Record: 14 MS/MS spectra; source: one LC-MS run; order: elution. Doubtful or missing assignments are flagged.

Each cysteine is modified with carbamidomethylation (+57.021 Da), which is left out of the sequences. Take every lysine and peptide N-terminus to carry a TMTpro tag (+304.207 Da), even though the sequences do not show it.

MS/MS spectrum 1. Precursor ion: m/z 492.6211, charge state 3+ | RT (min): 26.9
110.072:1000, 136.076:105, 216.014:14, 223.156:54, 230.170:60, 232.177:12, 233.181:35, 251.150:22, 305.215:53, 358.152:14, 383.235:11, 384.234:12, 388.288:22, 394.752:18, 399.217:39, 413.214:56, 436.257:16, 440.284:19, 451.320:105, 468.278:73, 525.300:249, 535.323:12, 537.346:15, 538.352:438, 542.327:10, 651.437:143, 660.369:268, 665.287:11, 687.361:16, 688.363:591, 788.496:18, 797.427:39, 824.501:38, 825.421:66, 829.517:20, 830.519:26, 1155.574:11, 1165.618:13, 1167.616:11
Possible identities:
#1 YGYHISK: 99%
Mods: only the fixed ones
Protein match: Glucose 1,6-bisphosphate synthase (PGM2L1, Q6PCE3)
Peaks accounted for:
y1 451.320
y2 538.352
y3 651.437
y4 788.496
y4 2+ 394.752
b1 468.278
b2 525.300
b3 688.363
b4 825.421
b4 2+ 413.214
a1 440.284
a3 660.369
a4 797.427
internal-HI-CO 223.156
internal-HI 251.150
internal-GYH 358.152
immonium H 110.072
immonium Y 136.076
whole tag 305.215

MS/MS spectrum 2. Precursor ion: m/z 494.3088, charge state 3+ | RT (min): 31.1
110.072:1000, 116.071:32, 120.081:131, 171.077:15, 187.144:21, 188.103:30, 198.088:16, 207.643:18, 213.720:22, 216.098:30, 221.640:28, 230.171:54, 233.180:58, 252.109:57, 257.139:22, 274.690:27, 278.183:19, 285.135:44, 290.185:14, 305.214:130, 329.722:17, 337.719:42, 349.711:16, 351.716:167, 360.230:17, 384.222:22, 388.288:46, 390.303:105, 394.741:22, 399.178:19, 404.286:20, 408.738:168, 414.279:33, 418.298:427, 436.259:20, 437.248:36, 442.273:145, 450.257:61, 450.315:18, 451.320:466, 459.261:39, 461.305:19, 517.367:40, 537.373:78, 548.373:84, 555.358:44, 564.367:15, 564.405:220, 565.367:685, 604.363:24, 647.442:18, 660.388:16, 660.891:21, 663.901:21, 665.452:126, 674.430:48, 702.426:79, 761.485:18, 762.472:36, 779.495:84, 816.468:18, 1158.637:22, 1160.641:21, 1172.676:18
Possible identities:
#1 IFHNTLK: 99%
Mods: only the fixed ones
Protein match: Protein unc-13 homolog D (UNC13D, Q70J99)
Peaks accounted for:
y1 451.320
y2 564.405
y3 665.452
y4 779.495
b1 418.298
b2 565.367
b3 702.426
b3 2+ 351.716
b4 816.468
b4 2+ 408.738
b5 2+ 459.261
y3-H2O 647.442
y4-H2O 761.485
y4-NH3 762.472
b5-H2O 2+ 450.257
a1 390.303
a2 537.373
a3 674.430
internal-NT-CO 188.103
internal-NT-H2O 198.088
internal-NT 216.098
internal-HN 252.109
internal-FH-CO 257.139
internal-FH 285.135
internal-FHN 399.178
immonium H 110.072
immonium F 120.081
whole tag 305.214

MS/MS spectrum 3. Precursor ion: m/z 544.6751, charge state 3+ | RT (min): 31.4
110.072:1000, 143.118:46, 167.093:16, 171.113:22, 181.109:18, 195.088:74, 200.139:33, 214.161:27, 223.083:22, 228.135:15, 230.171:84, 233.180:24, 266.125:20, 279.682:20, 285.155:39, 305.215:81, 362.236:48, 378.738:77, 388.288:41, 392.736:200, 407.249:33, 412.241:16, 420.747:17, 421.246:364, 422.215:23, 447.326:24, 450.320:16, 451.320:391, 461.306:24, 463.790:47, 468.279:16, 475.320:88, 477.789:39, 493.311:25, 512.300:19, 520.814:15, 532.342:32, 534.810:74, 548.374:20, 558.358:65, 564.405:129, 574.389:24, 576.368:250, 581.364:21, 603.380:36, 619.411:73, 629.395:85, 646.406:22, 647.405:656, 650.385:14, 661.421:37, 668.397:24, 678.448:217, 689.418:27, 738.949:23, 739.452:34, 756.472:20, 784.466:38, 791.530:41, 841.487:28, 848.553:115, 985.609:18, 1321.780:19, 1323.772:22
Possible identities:
#1 GLTAHGINIK: 99%
Mods: only the fixed ones
Protein match: Probable cysteine--tRNA ligase, mitochondrial (CARS2, Q9HA77)
Peaks accounted for:
y1 451.320
y2 564.405
y3 678.448
y4 791.530
y5 848.553
y6 985.609
y6 2+ 493.311
b1 362.236
b2 475.320
b3 576.368
b4 647.405
b5 784.466
b5 2+ 392.736
b6 841.487
b6 2+ 421.246
b7 2+ 477.789
b8 2+ 534.810
y3-NH3 661.421
b3-H2O 558.358
b4-H2O 629.395
b6-H2O 2+ 412.241
a2 447.326
a3 548.374
a4 619.411
a5 756.472
internal-GI-CO 143.118
internal-HG-CO 167.093
internal-GI 171.113
internal-HG 195.088
internal-IN-CO 200.139
internal-IN 228.135
internal-AHG 266.125
internal-GIN 285.155
internal-HGIN 422.215
immonium H 110.072
whole tag 305.215

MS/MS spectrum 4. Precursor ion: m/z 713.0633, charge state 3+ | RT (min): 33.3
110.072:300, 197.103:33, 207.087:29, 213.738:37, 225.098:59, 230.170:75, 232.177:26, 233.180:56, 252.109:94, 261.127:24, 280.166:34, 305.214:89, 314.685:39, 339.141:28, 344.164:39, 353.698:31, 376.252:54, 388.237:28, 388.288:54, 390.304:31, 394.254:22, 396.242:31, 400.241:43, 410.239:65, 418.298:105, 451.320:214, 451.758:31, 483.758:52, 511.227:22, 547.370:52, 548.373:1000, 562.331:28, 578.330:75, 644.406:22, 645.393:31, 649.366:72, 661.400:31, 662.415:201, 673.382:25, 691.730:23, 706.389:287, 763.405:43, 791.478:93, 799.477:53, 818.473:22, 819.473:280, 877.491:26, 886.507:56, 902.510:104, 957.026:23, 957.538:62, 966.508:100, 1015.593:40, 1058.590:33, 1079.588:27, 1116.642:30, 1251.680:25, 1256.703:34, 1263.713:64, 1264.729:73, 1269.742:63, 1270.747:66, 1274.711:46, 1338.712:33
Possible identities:
#1 LCAGIM(ox)ITASHNPK: 99%
Mods: oxidation on M6
Protein match: Phosphopentomutase (PGM2, Q96G03)
Peaks accounted for:
y1 451.320
y2 548.373
y3 662.415
y4 799.477
y4 2+ 400.241
y5 886.507
y6 957.538
y7 1058.590
b1 418.298
b2 578.330
b3 649.366
b4 706.389
b5 819.473
b6 966.508
b7 1079.588
b9 1251.680
b10 1338.712
y3-H2O 644.406
y3-NH3 645.393
b6-CH4SO 902.510
b7-CH4SO 1015.593
b8-CH4SO 1116.642
b10-CH4SO 1274.711
a1 390.304
a5 791.478
precursor-CH4SO 3+ 691.730
internal-SH-CO 197.103
internal-SH-H2O 207.087
internal-SH 225.098
internal-HN 252.109
internal-IM(ox) 261.127
internal-SHN 339.141
immonium H 110.072
whole tag 305.214

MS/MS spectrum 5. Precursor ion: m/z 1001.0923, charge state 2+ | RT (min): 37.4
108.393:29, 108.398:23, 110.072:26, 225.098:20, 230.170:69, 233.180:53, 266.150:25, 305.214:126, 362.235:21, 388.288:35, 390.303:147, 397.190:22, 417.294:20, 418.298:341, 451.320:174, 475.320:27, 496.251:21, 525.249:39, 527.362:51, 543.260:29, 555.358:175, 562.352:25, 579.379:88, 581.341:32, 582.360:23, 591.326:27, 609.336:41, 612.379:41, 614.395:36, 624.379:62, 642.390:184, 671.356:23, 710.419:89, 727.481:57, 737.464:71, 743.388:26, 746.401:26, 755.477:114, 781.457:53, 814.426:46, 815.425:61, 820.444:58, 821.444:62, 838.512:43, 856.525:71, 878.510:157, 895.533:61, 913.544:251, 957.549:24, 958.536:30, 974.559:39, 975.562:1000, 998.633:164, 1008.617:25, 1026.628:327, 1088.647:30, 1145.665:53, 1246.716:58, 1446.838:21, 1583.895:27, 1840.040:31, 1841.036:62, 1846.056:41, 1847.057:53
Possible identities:
#1 IHSITGLPPAMQK: 99%
Mods: only the fixed ones
Protein match: Ubiquitin domain-containing protein UBFD1 (UBFD1, O14562)
Peaks accounted for:
y1 451.320
y2 579.379
y3 710.419
y4 781.457
y5 878.510
y6 975.562
y7 1088.647
y8 1145.665
y9 1246.716
y11 1446.838
y12 1583.895
b1 418.298
b2 555.358
b3 642.390
b4 755.477
b5 856.525
b6 913.544
b7 1026.628
y6-NH3 958.536
b3-H2O 624.379
b4-H2O 737.464
b5-H2O 838.512
b6-H2O 895.533
b7-H2O 1008.617
a1 390.303
a2 527.362
a3 614.395
a4 727.481
a7 998.633
internal-HS 225.098
internal-PPA 266.150
internal-PPAM 397.190
internal-PPAMQ 525.249
immonium H 110.072
whole tag 305.214

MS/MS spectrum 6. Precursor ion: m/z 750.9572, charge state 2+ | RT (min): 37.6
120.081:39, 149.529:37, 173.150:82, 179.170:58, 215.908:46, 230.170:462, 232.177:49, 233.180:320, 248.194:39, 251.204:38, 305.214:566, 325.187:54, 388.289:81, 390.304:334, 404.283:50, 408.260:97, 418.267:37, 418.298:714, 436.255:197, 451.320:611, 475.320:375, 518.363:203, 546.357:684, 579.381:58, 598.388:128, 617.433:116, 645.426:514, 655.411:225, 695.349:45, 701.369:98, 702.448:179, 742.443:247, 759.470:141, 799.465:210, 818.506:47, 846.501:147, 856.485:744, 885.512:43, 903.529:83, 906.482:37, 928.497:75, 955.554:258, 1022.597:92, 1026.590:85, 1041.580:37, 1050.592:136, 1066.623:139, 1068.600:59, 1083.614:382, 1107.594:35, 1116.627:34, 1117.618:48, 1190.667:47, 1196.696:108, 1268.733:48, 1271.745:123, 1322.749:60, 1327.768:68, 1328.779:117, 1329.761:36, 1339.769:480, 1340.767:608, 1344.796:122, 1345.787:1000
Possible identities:
#1 LGAVGGSGFK: 99%
Mods: only the fixed ones
Protein match: Elongator complex protein 1 (ELP1, O95163)
Peaks accounted for:
y1 451.320
y2 598.388
y3 655.411
y4 742.443
y5 799.465
y6 856.485
y7 955.554
y8 1026.590
y9 1083.614
b1 418.298
b2 475.320
b3 546.357
b4 645.426
b5 702.448
b6 759.470
b7 846.501
b8 903.529
b9 1050.592
b8-H2O 885.512
a1 390.304
a3 518.363
a4 617.433
a7 818.506
a9 1022.597
immonium F 120.081
whole tag 305.214

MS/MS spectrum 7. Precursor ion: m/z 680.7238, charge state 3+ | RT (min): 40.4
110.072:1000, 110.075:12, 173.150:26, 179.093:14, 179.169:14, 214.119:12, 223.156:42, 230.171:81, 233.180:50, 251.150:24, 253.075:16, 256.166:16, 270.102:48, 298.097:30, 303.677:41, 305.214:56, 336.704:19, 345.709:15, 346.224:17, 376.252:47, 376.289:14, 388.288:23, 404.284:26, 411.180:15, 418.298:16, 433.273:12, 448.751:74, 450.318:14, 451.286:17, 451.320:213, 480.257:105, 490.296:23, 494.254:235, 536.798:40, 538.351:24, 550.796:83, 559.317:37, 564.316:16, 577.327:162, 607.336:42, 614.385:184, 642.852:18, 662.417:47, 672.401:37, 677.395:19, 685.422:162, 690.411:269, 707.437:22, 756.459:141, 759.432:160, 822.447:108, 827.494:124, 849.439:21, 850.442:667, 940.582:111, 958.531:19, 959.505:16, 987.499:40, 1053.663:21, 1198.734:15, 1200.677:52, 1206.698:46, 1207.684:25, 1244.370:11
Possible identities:
#1 AGGSLCHILAAAYK: 99%
Mods: only the fixed ones
Protein match: SWI/SNF complex subunit SMARCC2 (SMARCC2, Q8TAQ2)
Peaks accounted for:
y1 451.320
y2 614.385
y3 685.422
y4 756.459
y5 827.494
y6 940.582
y7 1053.663
b1 376.252
b2 433.273
b3 490.296
b4 577.327
b5 690.411
b6 850.442
b7 987.499
b7 2+ 494.254
b8 2+ 550.796
b9 2+ 607.336
b10 2+ 642.852
b4-H2O 559.317
b5-H2O 672.401
a5 662.417
a6 822.447
a7 959.505
internal-AAA 214.119
internal-HI-CO 223.156
internal-HI 251.150
internal-LAA 256.166
internal-CH-CO 270.102
internal-CH 298.097
internal-LCH 411.180
immonium H 110.072
whole tag 305.214

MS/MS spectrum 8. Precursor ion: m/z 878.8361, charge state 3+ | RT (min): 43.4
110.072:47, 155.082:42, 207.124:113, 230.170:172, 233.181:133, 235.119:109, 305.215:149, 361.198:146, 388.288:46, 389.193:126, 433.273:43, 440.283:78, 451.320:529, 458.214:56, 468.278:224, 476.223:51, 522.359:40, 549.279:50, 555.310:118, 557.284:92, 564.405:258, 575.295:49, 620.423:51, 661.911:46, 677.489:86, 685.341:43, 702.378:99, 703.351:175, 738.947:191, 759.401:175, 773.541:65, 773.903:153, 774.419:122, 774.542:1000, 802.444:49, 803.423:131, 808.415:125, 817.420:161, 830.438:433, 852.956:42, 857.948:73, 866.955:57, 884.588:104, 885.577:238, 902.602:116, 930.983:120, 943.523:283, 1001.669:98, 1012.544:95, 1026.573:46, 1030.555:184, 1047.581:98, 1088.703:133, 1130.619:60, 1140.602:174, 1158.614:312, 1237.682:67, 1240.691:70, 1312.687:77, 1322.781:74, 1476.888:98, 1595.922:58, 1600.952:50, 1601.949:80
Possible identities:
#1 YSFGALSQPGPHSVQPLLK: 99%
Mods: only the fixed ones
Peaks accounted for:
y1 451.320
y2 564.405
y3 677.489
y4 774.542
y5 902.602
y6 1001.669
y7 1088.703
y9 2+ 661.911
y11 1476.888
y11 2+ 738.947
b1 468.278
b2 555.310
b3 702.378
b4 759.401
b5 830.438
b6 943.523
b7 1030.555
b8 1158.614
b10 1312.687
b12 2+ 773.903
b13 2+ 817.420
b14 2+ 866.955
b15 2+ 930.983
y5-NH3 885.577
b7-H2O 1012.544
b8-H2O 1140.602
b13-H2O 2+ 808.415
b14-H2O 2+ 857.948
a1 440.283
a5 802.444
a8 1130.619
internal-PG 155.082
internal-PH-CO 207.124
internal-PH 235.119
internal-PGPH 389.193
internal-PGPHS 476.223
internal-PHSVQ 549.279
internal-PGPHSV 575.295
immonium H 110.072
whole tag 305.215

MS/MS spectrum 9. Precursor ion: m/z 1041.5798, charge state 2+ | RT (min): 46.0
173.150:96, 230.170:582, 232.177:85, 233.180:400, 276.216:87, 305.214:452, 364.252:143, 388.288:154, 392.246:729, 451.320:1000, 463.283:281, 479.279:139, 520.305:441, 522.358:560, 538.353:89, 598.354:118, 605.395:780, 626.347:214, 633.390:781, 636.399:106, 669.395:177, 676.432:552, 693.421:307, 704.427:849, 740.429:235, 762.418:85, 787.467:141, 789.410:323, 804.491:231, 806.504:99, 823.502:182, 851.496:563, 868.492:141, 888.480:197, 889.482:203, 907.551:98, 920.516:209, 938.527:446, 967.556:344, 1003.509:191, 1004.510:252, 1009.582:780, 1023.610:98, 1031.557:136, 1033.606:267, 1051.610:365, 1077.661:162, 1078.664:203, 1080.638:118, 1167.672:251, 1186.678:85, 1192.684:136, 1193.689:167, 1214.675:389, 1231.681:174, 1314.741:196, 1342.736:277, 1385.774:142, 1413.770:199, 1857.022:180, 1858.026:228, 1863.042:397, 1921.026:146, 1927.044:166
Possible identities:
#1 SAGLAFSLYQAM(ox)AK: 99%
Mods: oxidation on M12
Protein match: Serpin H1 (SERPINH1, P50454)
Peaks accounted for:
y1 451.320
y2 522.358
y3 669.395
y4 740.429
y5 868.492
y6 1031.557
b1 392.246
b2 463.283
b3 520.305
b4 633.390
b5 704.427
b6 851.496
b7 938.527
b8 1051.610
b9 1214.675
b10 1342.736
b11 1413.770
y5-CH4SO 804.491
y6-CH4SO 967.556
y7-CH4SO 1080.638
y8-CH4SO 1167.672
b7-H2O 920.516
b8-H2O 1033.606
a1 364.252
a4 605.395
a5 676.432
a6 823.502
a8 1023.610
a9 1186.678
a10 1314.741
a11 1385.774
precursor-CH4SO 2+ 1009.582
whole tag 305.214

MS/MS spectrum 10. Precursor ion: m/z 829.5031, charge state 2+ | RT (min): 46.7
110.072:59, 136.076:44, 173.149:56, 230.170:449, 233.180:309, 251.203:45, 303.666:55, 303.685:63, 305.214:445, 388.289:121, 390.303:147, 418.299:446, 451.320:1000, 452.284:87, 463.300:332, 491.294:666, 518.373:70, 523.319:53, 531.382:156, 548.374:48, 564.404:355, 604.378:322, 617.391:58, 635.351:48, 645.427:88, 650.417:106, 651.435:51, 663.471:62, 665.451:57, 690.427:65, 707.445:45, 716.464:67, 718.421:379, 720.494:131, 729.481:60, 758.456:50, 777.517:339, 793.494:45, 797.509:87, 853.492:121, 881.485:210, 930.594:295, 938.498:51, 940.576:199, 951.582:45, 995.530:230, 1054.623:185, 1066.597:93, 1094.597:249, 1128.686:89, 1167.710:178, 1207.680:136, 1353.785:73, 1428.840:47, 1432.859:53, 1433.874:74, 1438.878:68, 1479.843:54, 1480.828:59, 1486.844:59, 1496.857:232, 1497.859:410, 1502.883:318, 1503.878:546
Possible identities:
#1 WLNYGGVIK: 99%
Mods: only the fixed ones
Protein match: DNA primase small subunit (PRIM1, P49642)
Peaks accounted for:
y1 451.320
y2 564.404
y3 663.471
y4 720.494
y5 777.517
y6 940.576
y7 1054.623
y8 1167.710
b1 491.294
b2 604.378
b3 718.421
b4 881.485
b5 938.498
b6 995.530
b7 1094.597
b8 1207.680
a1 463.300
a3 690.427
a4 853.492
a7 1066.597
immonium Y 136.076
whole tag 305.214

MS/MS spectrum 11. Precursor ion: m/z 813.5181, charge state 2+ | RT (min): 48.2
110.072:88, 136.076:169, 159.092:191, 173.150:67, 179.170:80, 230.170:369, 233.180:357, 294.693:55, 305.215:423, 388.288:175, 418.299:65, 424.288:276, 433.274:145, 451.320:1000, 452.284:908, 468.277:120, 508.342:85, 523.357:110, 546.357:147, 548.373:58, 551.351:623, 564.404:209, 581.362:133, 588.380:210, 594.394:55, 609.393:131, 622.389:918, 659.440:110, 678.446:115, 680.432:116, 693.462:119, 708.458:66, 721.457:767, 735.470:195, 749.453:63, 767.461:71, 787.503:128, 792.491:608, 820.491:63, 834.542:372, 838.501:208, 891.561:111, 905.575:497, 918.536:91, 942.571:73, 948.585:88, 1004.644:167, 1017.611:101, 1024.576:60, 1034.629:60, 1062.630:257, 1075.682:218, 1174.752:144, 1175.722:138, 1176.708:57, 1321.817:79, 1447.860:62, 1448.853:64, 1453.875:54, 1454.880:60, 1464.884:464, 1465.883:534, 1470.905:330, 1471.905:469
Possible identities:
#1 FVAVLGGNIK: 99%
Mods: only the fixed ones
Peaks accounted for:
y1 451.320
y2 564.404
y3 678.446
y4 735.470
y5 792.491
y6 905.575
y7 1004.644
y8 1075.682
y9 1174.752
b1 452.284
b2 551.351
b3 622.389
b4 721.457
b5 834.542
b6 891.561
b7 948.585
b8 1062.630
b9 1175.722
a1 424.288
a2 523.357
a3 594.394
a4 693.462
a8 1034.629
whole tag 305.215
Probably mixed in: QLLQMVTGK (2+, m/z 813.50): y2 508.342, b2 546.357, y3 609.393, b3 659.440, y4 708.458, b4 787.503, b5 918.536, b6 1017.611

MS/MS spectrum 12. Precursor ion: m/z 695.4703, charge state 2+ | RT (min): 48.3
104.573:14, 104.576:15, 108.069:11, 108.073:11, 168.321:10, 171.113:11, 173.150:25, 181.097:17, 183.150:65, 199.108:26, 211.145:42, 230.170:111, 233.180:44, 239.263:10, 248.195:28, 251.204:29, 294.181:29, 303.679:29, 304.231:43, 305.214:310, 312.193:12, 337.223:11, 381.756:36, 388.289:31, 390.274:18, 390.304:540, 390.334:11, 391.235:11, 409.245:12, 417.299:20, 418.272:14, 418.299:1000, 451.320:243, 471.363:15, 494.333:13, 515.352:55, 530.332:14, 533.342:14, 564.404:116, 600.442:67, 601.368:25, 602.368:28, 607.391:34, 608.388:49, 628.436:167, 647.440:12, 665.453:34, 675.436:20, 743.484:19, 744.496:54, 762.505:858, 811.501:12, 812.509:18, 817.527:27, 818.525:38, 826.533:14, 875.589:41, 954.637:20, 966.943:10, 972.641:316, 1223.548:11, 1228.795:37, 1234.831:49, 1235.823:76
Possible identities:
#1 IPIPTLK: 55%
#2 LPLPTIK: 35%
#3 IPLPTIK: 5%
The I/L forms fit the peaks equally well.
Peaks accounted for (best match):
y1 451.320
y2 564.404
y3 665.453
y4 762.505
y4 2+ 381.756
y5 875.589
y6 972.641
b1 418.299
b2 515.352
b3 628.436
b5 826.533
y3-H2O 647.440
y4-H2O 744.496
y6-H2O 954.637
a1 390.304
a3 600.442
internal-PT-CO 171.113
internal-PT-H2O 181.097
internal-PI-CO 183.150
internal-PT 199.108
internal-PI 211.145
internal-IPT-H2O 294.181
internal-IPT 312.193
internal-PIPT 409.245
whole tag 305.214

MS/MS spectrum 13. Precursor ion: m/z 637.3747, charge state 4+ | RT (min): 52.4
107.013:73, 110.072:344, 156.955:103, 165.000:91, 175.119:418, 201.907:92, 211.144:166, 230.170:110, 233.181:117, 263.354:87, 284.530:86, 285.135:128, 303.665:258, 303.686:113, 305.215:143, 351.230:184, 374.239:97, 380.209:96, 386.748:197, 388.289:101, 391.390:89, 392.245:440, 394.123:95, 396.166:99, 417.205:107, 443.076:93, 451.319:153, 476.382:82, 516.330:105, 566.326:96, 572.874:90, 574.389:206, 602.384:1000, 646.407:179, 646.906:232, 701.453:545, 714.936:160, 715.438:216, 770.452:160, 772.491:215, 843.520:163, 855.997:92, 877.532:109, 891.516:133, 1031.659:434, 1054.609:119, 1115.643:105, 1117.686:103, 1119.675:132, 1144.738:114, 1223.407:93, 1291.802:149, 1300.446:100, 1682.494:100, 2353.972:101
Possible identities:
#1 SPLVAAM(ox)QHFLPVLKDR: 99%
Mods: oxidation on M7
Protein match: Importin-7 (IPO7, O95373)
Peaks accounted for:
y1 175.119
y6 1031.659
y6 2+ 516.330
y7 1144.738
y7 2+ 572.874
y8 1291.802
y8 2+ 646.407
y9 2+ 714.936
b1 392.245
b3 602.384
b4 701.453
b5 772.491
b6 843.520
y10-NH3 2+ 770.452
a3 574.389
internal-PL 211.144
internal-HF 285.135
immonium H 110.072
whole tag 305.215
y8 2+ isotope 646.906
y9 2+ isotope 715.438

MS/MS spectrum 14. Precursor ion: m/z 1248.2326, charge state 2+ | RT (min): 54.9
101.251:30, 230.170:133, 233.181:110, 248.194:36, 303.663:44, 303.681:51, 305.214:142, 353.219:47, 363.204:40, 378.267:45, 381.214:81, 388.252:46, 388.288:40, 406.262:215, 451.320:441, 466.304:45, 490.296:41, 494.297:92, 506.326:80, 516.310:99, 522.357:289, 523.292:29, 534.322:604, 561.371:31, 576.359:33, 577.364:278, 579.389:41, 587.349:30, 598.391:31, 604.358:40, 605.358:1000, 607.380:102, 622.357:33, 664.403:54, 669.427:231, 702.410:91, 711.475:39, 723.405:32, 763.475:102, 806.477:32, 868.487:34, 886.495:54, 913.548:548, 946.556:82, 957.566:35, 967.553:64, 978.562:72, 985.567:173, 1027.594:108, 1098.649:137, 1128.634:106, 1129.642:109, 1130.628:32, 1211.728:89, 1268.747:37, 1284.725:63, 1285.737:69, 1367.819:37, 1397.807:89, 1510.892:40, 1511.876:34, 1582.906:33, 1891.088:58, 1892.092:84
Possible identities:
#1 TQAPPSVILGVTNPFFAK: 99%
Mods: only the fixed ones
Protein match: Protein DENND6A (DENND6A, Q8IWF6)
Peaks accounted for:
y1 451.320
y2 522.357
y3 669.427
y5 913.548
y6 1027.594
y7 1128.634
y9 1284.725
y10 1397.807
y11 1510.892
y15 1891.088
b1 406.262
b2 534.322
b3 605.358
b4 702.410
b6 886.495
b7 985.567
b8 1098.649
b9 1211.728
b10 1268.747
b11 1367.819
b13 1582.906
b2-H2O 516.310
b3-H2O 587.349
b6-H2O 868.487
b7-H2O 967.553
a1 378.267
a2 506.326
a3 577.364
a7 957.566
internal-PPSV 381.214
internal-PPSVI 494.297
internal-PPSVIL 607.380
whole tag 305.214
y7 isotope 1129.642
y9 isotope 1285.737
y15 isotope 1892.092

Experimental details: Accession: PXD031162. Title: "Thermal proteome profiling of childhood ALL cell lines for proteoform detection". Sample: Homo sapiens. Thermal proteome profiling of 20 childhood B cell precursor acute lymphoblastic leukemia cell lines was used to detect functional proteoform groups from peptide melting curves and to link proteoform thermal stability to drug sensitivity. Each TMTpro 16-plex set combines eight heating temperatures (41–63 °C) of two cell lines and was deeply fractionated by HiRIEF before LC-MS/MS. The digest was prepared with trypsin. Spectra were acquired by HCD fragmentation; the instrument was Q Exactive HF.